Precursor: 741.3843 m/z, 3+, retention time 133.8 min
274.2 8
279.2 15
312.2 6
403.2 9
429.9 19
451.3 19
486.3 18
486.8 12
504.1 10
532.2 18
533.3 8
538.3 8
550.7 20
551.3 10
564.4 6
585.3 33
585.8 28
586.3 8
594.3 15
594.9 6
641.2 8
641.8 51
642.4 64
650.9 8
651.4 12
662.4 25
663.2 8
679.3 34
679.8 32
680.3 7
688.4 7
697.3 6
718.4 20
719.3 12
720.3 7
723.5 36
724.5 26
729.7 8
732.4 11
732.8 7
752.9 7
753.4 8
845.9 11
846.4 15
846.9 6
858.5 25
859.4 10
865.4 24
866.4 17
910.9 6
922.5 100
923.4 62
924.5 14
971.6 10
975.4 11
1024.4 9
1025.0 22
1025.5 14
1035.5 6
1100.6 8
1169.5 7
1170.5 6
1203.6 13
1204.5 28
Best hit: (tmtpro)-DNQPVLESLGFWEEVR
ID confidence: 99%
Modified residues: a TMTpro tag on the N-terminus
Mass error: -1.3 ppm
From protein: tRNA (32-2'-O)-methyltransferase regulator THADA (THADA, Q6YHU6)
Residues: 1476-1491
Residues whose order the peaks leave open: D1-Q3
Marked peaks:
274.2 y2
403.2 y3
429.9 b5^2
532.2 y4
533.3 y4 M+1
585.3 b8-H2O^2
594.3 b8^2
641.8 b9-H2O^2
650.9 b9^2
662.4 b3
663.2 b3 M+1
679.3 b10^2
718.4 y5
719.3 y5 M+1
723.5 y12-H2O^2
732.4 y12^2
753.4 b11^2
845.9 b12^2
858.5 b5
859.4 b5 M+1
865.4 y6
866.4 y6 M+1
922.5 y7
923.4 y7 M+1
971.6 b6
1024.4 b15^2
1035.5 y8
1100.6 b7
1169.5 b8-H2O

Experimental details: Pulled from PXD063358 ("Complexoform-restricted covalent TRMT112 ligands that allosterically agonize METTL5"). Taxonomy: Homo sapiens. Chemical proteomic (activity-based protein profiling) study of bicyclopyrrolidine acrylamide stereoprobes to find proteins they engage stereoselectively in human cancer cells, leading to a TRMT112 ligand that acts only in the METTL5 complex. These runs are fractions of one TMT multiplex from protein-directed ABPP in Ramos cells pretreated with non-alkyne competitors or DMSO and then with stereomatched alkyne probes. The digest was prepared with trypsin. Fragmented by CID. Fragments were measured at unit resolution, so match them within 0.5 m/z.